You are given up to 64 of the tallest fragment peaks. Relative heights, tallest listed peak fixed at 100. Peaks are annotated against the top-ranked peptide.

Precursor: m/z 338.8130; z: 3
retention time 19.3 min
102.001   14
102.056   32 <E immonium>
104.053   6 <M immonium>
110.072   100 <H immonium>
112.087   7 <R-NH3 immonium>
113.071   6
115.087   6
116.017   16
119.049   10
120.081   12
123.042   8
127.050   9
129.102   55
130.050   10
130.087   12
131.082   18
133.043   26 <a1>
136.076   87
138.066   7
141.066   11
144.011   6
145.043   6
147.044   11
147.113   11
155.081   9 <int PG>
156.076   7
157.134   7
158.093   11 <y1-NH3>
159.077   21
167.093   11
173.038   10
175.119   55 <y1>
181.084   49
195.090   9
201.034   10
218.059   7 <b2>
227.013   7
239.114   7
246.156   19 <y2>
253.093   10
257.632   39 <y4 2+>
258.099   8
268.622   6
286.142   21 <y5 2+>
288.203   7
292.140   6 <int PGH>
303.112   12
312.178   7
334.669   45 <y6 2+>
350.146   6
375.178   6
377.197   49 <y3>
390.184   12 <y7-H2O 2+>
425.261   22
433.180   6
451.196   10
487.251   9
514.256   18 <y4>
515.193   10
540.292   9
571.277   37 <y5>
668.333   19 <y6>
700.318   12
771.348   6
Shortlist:
1. C(cam)GEPGHMAR (0.99)
Elemental formula: C39H63N15O13S2
Precursor mass error: +0.1 ppm
Intensity explained: 46%
Bond coverage: 7 of 8
Neutral mass: 1013.417 Da

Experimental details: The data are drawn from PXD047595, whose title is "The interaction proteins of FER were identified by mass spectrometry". Material from Arabidopsis thaliana was analysed. Experimental condition: genotype: FER-GFP transgenic; treatment: FER-GFP pull-down. Proteins were cut into peptides with trypsin. Instrument used: Q Exactive Plus. Fragmentation used: HCD.